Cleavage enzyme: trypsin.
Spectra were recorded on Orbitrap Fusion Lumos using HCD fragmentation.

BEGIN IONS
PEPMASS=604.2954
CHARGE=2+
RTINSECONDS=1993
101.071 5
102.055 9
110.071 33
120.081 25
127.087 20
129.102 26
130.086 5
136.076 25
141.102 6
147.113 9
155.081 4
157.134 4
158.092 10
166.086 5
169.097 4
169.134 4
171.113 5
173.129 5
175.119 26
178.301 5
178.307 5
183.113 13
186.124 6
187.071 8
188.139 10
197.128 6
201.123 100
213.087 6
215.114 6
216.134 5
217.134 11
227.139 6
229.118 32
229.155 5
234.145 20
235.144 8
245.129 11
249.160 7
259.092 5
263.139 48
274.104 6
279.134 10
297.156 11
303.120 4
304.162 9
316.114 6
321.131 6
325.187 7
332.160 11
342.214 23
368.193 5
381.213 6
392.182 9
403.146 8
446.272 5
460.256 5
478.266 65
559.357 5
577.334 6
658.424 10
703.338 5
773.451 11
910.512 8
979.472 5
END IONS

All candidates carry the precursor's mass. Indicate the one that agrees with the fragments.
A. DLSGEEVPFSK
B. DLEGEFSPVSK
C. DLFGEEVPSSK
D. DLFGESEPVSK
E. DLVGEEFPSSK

Option: A; peptide: DLSGEEVPFSK.

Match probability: 0.99
Fragment ions:
imm. E 102.06
imm. F 120.08
y(1)-H2O 129.10
y(1)-NH3 130.09
y(1) 147.11
a(2) 201.12
y(2)-H2O 216.13
b(2) 229.12
y(2) 234.15
internal-SGE 274.10
internal-GEE 316.11
internal-PFS 332.16
y(3) 381.21
internal-SGEE 403.15
y(4)-H2O 460.26
y(4) 478.27
y(5) 577.33
y(9) 979.47